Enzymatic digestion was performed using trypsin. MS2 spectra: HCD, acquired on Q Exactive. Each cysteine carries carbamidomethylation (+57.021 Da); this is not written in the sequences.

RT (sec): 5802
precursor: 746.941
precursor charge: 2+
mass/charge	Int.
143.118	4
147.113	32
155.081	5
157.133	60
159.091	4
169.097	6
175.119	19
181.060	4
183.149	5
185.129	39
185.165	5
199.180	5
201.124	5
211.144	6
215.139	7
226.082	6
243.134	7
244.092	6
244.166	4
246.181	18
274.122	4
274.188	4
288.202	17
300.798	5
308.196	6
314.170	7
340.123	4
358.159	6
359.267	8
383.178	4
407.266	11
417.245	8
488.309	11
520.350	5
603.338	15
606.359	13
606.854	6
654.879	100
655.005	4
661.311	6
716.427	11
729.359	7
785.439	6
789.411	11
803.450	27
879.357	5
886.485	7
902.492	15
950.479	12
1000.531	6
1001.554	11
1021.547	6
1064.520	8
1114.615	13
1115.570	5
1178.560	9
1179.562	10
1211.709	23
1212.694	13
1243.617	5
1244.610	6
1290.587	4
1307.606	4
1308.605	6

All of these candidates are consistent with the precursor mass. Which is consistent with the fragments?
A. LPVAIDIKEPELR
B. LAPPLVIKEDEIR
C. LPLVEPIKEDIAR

Result: B, LAPPLVIKEDEIR.

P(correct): 99%
Annotation: 157.133 = a2, 169.097 = int AP, 175.119 = y1, 183.149 = int PL-CO, 185.129 = b2, 211.144 = int PL, 215.139 = int EI-CO, 243.134 = int EI, 288.202 = y2, 308.196 = int PPL, 358.159 = int DEI, 407.266 = int PPLV, 417.245 = y3, 520.350 = int PPLVI, 603.338 = b11++, 606.359 = y10++, 654.879 = y11++, 661.311 = y5, 789.411 = y6, 902.492 = y7, 1001.554 = y8, 1211.709 = y10
Probable second peptide in the scan: ALENNM(+15.99)SLDEIVK (2+, m/z 746.37): 147.113 = y1, 246.181 = y2, 314.170 = b3, 359.267 = y3, 488.309 = y4, 803.450 = y7, 950.479 = y8, 1307.606 = y11